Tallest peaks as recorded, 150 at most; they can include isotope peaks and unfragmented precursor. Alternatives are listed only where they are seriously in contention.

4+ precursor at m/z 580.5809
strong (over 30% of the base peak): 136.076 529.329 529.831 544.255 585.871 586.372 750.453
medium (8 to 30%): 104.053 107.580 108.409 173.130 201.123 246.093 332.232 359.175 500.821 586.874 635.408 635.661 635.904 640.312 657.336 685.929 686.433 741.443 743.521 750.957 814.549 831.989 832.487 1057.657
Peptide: MNIGQIYETVLGWAGLKLGKK
Conf.: 99%
Could also be: -
Calculated mass: 2318.2821 Da
Precursor mass error: +5.4 ppm
Matched intensity: 96%
Protein match: DNA-directed RNA polymerase subunit beta (rpoB, F0RA30)
Position in protein: 1089-1109
Order not fixed by the main ion series: M1-N2, G4-Q5, G15-L18, G19-K21
Peak assignments: [(104.053, "imm. M"), (136.076, "imm. Y"), (173.130, "internal TV-CO"), (201.123, "internal TV"), (246.093, "b2"), (332.232, "y3"), (359.175, "b3"), (500.821, "y9++"), (529.329, "y10++"), (529.831, "y10++ iso1"), (544.255, "b5"), (585.871, "y11++"), (586.372, "y11++ iso1"), (586.874, "y11++ iso2"), (635.408, "y12++"), (635.904, "y12++ iso1"), (640.312, "b6-NH3"), (657.336, "b6"), (685.929, "y13++"), (686.433, "y13++ iso1"), (741.443, "y14-H2O++"), (743.521, "y7"), (750.453, "y14++"), (750.957, "y14++ iso1"), (814.549, "y8"), (831.989, "y15++"), (832.487, "y15++ iso1"), (1057.657, "y10")]

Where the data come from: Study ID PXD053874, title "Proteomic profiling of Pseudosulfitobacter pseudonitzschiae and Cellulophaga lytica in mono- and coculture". Organisms in this study: Cellulophaga lytica and Pseudosulfitobacter pseudonitzschiae. Sample details: material: cells from agar colonies; medium: RMAR agar (1.2% agar). Proteolytic enzyme: trypsin. The instrument in this experiment was Orbitrap Exploris 480; ions were fragmented by HCD.